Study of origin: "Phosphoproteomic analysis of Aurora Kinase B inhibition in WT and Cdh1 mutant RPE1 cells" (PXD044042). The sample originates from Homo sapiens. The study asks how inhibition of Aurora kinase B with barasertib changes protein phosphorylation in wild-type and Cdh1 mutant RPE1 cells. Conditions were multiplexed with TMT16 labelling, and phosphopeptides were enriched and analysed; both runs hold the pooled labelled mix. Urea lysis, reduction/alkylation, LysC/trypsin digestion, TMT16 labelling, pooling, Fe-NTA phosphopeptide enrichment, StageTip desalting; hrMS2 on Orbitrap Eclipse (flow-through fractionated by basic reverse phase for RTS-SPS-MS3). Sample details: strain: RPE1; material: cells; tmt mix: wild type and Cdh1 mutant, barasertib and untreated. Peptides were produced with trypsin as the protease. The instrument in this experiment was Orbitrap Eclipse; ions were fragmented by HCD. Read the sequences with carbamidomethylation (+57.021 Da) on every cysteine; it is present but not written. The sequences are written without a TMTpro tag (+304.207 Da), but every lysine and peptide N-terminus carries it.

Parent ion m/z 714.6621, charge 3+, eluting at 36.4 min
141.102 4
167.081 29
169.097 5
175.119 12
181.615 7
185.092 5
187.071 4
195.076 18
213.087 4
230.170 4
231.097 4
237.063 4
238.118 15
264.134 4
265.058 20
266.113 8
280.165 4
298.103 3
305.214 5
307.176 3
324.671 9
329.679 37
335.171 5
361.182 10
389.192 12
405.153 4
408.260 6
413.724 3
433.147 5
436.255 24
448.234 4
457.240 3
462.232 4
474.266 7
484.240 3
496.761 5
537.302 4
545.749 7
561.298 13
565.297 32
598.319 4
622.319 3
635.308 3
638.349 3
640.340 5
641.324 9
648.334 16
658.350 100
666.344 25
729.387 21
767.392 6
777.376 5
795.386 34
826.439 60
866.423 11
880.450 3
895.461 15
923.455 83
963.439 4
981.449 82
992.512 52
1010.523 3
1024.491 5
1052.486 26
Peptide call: METEADAPS[Phospho]PAPSLGER (confident)
Cleavages seen: 14 of 16
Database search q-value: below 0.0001
Source protein: Chromodomain-helicase-DNA-binding protein 3 (CHD3, Q12873)
Residues: 1593-1609
Taxon: Homo sapiens
Labelled peaks:
| m/z | ion |
|---|---|
| 141.10 | int AP-CO |
| 167.08 | int PS-H2O |
| 169.10 | int AP |
| 175.12 | y1 |
| 185.09 | int PS |
| 187.07 | int AD |
| 213.09 | int ET-H2O |
| 231.10 | int ET |
| 237.06 | int PS[Phospho]-CO |
| 265.06 | int PS[Phospho] |
| 305.21 | cleaved tag |
| 329.68 | y6²⁺ |
| 361.18 | y3 |
| 408.26 | a1 |
| 413.72 | y8²⁺ |
| 433.15 | int APS[Phospho]P |
| 436.26 | b1 |
| 448.23 | y9-H3PO4²⁺ |
| 457.24 | y4-NH3 |
| 474.27 | y4 |
| 484.24 | int PSLGE |
| 496.76 | y10-H3PO4²⁺ |
| 537.30 | a2 |
| 545.75 | y10²⁺ |
| 561.30 | y5 |
| 565.30 | b2 |
| 638.35 | a3 |
| 640.34 | y6-H2O |
| 641.32 | y6-NH3 |
| 648.33 | b3-H2O |
| 658.35 | y6 |
| 666.34 | b3 |
| 729.39 | y7 |
| 767.39 | a4 |
| 777.38 | b4-H2O |
| 795.39 | b4 |
| 826.44 | y8 |
| 866.42 | b5 |
| 895.46 | y9-H3PO4 |
| 963.44 | b6-H2O |
| 981.45 | b6 |
| 992.51 | y10-H3PO4 |
| 1024.49 | a7 |
| 1052.49 | b7 |